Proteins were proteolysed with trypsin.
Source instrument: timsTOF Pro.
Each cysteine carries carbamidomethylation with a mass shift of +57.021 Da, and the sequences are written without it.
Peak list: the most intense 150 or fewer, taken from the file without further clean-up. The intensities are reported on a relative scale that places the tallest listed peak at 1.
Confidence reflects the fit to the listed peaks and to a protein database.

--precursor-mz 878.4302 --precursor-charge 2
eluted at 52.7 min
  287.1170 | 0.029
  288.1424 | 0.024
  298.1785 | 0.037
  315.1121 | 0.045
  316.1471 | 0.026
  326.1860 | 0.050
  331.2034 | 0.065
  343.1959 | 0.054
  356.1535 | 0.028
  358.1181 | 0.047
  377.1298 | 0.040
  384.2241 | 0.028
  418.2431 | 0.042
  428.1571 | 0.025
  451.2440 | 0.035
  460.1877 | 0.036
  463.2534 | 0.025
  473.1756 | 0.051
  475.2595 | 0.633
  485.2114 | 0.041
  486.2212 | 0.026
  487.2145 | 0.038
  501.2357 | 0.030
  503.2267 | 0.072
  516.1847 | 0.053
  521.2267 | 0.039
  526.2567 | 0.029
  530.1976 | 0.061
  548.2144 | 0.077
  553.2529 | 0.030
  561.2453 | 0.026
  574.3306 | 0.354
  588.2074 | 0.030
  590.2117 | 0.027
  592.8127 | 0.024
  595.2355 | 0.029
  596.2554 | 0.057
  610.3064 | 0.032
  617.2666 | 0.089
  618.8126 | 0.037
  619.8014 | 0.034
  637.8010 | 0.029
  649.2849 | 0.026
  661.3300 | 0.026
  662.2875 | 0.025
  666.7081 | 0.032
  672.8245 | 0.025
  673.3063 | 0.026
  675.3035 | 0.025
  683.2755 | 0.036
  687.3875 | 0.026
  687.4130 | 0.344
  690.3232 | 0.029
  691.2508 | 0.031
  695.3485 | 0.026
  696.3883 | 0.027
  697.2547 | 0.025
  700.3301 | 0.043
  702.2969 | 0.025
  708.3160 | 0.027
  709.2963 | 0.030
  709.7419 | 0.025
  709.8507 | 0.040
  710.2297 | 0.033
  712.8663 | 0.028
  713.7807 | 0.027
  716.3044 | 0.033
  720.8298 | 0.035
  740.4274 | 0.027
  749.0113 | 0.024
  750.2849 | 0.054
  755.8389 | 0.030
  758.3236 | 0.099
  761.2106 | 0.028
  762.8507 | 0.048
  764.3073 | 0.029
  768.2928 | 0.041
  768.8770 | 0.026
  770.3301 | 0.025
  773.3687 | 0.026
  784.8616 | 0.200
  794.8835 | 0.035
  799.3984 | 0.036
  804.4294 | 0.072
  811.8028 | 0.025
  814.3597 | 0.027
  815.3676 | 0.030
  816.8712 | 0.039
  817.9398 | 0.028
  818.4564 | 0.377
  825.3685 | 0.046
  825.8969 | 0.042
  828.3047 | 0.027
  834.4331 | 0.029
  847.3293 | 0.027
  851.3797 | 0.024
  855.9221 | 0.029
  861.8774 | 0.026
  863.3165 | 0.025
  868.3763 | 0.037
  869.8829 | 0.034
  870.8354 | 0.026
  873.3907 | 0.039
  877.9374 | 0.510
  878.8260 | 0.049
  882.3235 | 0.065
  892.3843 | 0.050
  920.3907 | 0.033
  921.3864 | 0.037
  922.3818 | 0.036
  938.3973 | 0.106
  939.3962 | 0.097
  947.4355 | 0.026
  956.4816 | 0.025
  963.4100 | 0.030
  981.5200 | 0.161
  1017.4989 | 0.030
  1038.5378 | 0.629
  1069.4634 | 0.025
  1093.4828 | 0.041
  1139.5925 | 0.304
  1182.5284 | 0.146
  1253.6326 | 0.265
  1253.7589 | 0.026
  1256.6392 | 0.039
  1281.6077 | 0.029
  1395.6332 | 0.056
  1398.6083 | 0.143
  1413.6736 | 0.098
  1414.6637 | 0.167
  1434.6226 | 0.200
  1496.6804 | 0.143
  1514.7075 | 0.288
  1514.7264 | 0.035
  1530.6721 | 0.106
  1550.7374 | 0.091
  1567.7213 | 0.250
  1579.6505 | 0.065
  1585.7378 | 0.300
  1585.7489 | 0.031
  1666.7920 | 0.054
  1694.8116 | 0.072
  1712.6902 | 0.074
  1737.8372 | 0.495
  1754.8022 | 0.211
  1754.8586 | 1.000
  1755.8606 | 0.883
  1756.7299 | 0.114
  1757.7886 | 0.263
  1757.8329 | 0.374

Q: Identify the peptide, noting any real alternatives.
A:
- AVATCNTGYMLVGSGVR [high, 99%]

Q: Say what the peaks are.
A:
ion	m/z
y3	331.2034
b4	343.1959
y4	418.2431
y5	475.2595
b5-18	485.2114
b5	503.2267
y6	574.3306
b6	617.2666
y12-17^2	618.8126
y7	687.4130
b8-17	758.3236
y15-17^2	784.8616
y8	818.4564
b9-18	920.3907
b9-17	921.3864
b9-17 M+1	922.3818
b9	938.3973
b9 M+1	939.3962
y9	981.5200
y10	1038.5378
y11	1139.5925
b11	1182.5284
y12	1253.6326
b12	1281.6077
y13-18	1395.6332
y13	1413.6736
y14-18	1496.6804
y14	1514.7075
y15-18	1567.7213
y15	1585.7489
y16-18	1666.7920
parent	1755.8606

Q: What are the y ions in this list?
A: y3, y4, y5, y6, y7, y8, y9, y10, y11, y12, y13, y14 and y15.

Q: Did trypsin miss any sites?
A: None were missed.